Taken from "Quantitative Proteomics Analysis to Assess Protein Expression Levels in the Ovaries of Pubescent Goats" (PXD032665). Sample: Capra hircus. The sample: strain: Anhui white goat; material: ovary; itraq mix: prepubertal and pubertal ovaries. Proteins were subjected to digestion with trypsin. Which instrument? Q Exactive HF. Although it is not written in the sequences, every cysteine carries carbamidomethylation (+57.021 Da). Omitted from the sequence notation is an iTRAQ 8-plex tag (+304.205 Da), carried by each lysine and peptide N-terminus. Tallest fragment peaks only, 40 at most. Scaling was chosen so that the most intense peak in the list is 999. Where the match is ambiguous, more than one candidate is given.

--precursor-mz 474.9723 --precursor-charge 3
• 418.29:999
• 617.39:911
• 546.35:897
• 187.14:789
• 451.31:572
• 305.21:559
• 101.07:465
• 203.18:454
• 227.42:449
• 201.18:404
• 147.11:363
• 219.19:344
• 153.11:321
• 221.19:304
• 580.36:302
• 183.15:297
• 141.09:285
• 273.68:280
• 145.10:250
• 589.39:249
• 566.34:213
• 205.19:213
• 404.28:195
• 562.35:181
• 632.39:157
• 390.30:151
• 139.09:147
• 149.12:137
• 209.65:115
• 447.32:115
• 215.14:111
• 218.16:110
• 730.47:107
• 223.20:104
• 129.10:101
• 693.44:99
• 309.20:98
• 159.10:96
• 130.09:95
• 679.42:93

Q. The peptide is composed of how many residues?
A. Residue count: 7.

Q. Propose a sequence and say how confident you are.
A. LQALLEK (0.90) / IQAILEK (0.10)
The I/L forms fit the peaks equally well.

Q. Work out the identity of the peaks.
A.
mz,ion
101.07,Q immonium
305.21,whole tag
390.30,a1
418.29,b1
451.31,y1
546.35,b2
562.35,y2-H2O
580.36,y2
589.39,a3
617.39,b3
693.44,y3
730.47,b4

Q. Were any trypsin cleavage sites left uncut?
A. Zero missed sites.